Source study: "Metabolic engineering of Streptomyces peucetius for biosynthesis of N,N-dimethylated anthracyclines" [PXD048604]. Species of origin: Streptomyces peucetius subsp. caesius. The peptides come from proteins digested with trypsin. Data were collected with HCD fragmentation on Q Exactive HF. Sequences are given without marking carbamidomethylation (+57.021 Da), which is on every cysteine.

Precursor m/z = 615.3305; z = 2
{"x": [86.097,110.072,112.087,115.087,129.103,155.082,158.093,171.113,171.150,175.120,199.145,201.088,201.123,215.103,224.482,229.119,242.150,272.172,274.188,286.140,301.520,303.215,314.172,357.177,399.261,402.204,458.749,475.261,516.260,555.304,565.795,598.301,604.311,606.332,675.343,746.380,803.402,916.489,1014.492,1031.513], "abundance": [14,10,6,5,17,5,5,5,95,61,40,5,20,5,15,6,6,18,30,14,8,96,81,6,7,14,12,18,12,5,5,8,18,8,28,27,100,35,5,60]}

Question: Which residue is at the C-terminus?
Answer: The residue is arginine (R).

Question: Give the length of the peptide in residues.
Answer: 12 amino acid residues.

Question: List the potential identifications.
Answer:
- VVDLGAAEGDKR (99%)

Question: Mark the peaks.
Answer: 86.097 [Imm-L/I] | 112.087 [Imm-R-NH3] | 158.093 [y1-NH3] | 171.113 [LG internal] | 171.150 [a2] | 175.120 [y1] | 199.145 [b2] | 201.088 [AE internal] | 201.123 [DL-CO internal] | 215.103 [VD internal] | 229.119 [DL internal] | 242.150 [LGA internal] | 286.140 [DLG internal] | 303.215 [y2] | 314.172 [b3] | 357.177 [DLGA internal] | 402.204 [y8^2] | 458.749 [y9^2] | 475.261 [y4] | 516.260 [y10^2] | 565.795 [y11^2] | 604.311 [y5] | 675.343 [y6] | 746.380 [y7] | 803.402 [y8] | 916.489 [y9] | 1014.492 [y10-NH3] | 1031.513 [y10]

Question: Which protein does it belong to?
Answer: TetR/AcrR family transcriptional regulator (OGH68_15580, A0ABY6IA82), residues 119 to 130.